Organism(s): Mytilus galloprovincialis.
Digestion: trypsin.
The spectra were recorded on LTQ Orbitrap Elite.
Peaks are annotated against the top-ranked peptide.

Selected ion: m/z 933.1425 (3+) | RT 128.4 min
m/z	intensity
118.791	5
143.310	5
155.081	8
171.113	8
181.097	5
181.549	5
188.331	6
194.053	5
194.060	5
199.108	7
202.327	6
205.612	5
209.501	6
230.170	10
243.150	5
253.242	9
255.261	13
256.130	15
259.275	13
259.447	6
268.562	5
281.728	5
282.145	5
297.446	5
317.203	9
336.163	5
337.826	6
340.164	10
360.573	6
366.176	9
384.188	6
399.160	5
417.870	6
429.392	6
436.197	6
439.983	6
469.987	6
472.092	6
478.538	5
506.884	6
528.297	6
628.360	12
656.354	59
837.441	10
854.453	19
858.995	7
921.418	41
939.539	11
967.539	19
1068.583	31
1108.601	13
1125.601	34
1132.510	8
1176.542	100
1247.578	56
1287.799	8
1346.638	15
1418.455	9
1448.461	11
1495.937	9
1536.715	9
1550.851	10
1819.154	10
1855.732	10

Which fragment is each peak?
internal GP = 155.081, internal VA = 171.113, internal PT-H2O = 181.097, internal PT = 199.108, intact tag = 230.170, internal TGP = 256.130, b1 = 317.203, internal GPTQ = 384.188, y3 = 436.197, b3 = 528.297, a4 = 628.360, b4 = 656.354, b6 = 854.453, y7 = 921.418, a7 = 939.539, b7 = 967.539, b8 = 1068.583, b9 = 1125.601, y10 = 1176.542, y11 = 1247.578, y12 = 1346.638

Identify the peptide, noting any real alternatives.
[TMT6plex]-SPNQPTLTGPTQVAPGTPTTWTC[Carbamidomethyl]R [99%]

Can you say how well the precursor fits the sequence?
The m/z calculates to 933.1429, so the error is -0.4 ppm.

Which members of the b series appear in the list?
b1, b3, b4, b6, b7, b8 and b9.